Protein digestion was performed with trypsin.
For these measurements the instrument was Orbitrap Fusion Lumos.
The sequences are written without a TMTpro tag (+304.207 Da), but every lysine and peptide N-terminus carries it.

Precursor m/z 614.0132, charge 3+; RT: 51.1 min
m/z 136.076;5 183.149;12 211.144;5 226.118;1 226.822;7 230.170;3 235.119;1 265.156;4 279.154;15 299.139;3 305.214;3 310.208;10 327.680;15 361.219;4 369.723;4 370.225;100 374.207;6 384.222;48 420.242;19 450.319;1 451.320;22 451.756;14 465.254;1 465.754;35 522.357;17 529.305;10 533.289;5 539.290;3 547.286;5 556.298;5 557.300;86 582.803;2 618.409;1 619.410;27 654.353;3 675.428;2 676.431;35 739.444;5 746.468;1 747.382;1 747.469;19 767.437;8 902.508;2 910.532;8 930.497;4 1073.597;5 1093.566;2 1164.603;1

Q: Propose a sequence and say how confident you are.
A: DHPIYYAGPAK
Est. probability: 0.99

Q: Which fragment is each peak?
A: 451.320 (y1 +K) | 522.357 (y2 +A) | 619.410 (y3 +P) | 310.208 (y3^2) | 676.431 (y4 +G) | 747.469 (y5 +A) | 910.532 (y6 +Y) | 1073.597 (y7 +Y) | 420.242 (b1 +D) | 557.300 (b2 +H) | 279.154 (b2^2) | 654.353 (b3 +P) | 327.680 (b3^2) | 767.437 (b4 +I) | 384.222 (b4^2) | 930.497 (b5 +Y) | 465.754 (b5^2) | 1093.566 (b6 +Y) | 547.286 (b6^2) | 1164.603 (b7 +A) | 582.803 (b7^2) | 539.290 (b2-H2O) | 529.305 (a2) | 739.444 (a4) | 902.508 (a5) | 183.149 (int. PI-CO) | 211.144 (int. PI) | 226.118 (int. AGP) | 235.119 (int. HP) | 374.207 (int. PIY) | 136.076 (imm Y) | 305.214 (tag ion)